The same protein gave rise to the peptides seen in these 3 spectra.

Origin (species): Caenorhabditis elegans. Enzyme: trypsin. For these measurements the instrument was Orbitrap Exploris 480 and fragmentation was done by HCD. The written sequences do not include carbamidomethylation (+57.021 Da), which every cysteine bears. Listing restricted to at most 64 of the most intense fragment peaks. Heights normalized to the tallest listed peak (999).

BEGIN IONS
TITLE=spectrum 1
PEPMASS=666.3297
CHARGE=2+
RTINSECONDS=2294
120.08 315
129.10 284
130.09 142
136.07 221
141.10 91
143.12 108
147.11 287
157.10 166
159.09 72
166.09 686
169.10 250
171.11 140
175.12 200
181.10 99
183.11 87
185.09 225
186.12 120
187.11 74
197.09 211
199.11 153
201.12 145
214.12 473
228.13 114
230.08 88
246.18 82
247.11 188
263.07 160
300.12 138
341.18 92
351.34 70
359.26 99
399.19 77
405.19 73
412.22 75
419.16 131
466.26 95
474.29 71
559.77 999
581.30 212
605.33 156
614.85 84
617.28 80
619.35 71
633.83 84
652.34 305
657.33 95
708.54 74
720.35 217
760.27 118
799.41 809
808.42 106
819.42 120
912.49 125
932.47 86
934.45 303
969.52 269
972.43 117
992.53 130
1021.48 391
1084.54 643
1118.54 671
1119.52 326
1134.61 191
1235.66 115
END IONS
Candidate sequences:
1) VNPSDVDMDLVK	99%
Labelled peaks:
559.77: y10(2+)
1118.54: y10
214.12: b2
1021.48: y9
934.45: y8
147.11: y1
129.10: y1-H2O
720.35: y6
197.09: b2-NH3
605.33: y5
130.09: y1-NH3
300.12: PSD internal
819.42: y7
186.12: a2
359.26: y3
657.33: precursor-H2O(2+)
246.18: y2
399.19: PSDV internal
474.29: y4

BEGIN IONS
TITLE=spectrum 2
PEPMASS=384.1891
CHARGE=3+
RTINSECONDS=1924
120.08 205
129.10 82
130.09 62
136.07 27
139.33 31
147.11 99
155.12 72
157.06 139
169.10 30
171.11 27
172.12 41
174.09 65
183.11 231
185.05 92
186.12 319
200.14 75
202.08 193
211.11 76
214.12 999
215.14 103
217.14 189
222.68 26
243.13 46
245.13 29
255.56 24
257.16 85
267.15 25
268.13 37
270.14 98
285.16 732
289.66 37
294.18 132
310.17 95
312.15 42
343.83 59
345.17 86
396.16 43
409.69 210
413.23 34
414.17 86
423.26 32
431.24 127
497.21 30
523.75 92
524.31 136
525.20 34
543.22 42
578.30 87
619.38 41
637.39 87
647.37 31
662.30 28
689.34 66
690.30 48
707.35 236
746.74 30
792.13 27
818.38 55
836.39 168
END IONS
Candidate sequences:
1) SNLEEFHFK	99%
Labelled peaks:
707.35: y5
409.69: y6-H2O(2+)
120.08: Imm-F
202.08: b2
836.39: y6
294.18: y2
431.24: y3
147.11: y1
185.05: b2-NH3
523.75: y8-NH3(2+)
578.30: y4
345.17: y5-H2O(2+)
414.17: EFH internal
129.10: y1-H2O
689.34: y5-H2O
174.09: a2
130.09: y1-NH3
818.38: y6-H2O
396.16: EFH-H2O internal
543.22: EEFH internal
289.66: y4(2+)
413.23: y3-H2O

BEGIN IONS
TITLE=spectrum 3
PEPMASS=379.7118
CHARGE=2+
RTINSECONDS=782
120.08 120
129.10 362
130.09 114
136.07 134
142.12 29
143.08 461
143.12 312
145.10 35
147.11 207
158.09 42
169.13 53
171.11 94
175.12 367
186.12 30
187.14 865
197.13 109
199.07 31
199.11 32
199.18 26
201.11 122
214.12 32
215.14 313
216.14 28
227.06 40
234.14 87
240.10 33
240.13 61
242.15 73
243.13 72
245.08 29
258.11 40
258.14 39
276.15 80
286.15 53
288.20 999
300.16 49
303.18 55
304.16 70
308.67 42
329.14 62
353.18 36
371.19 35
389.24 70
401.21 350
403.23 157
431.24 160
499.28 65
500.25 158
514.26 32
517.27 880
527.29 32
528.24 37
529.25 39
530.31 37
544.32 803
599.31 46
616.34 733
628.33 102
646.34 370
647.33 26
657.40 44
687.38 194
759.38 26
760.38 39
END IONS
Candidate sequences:
1) AAVNDIR	99%
Labelled peaks:
288.20: y2
517.27: y4
616.34: y5
143.08: b2
175.12: y1
143.12: AV-CO internal
687.38: y6
403.23: y3
171.11: AV internal
242.15: b3
329.14: VND internal
300.16: y5-NH3(2+)
599.31: y5-NH3
308.67: y5(2+)
158.09: y1-NH3
214.12: VN internal
186.12: VN-CO internal

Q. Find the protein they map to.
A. Paired amphipathic helix protein sin-3 (sin-3, A5JYW9).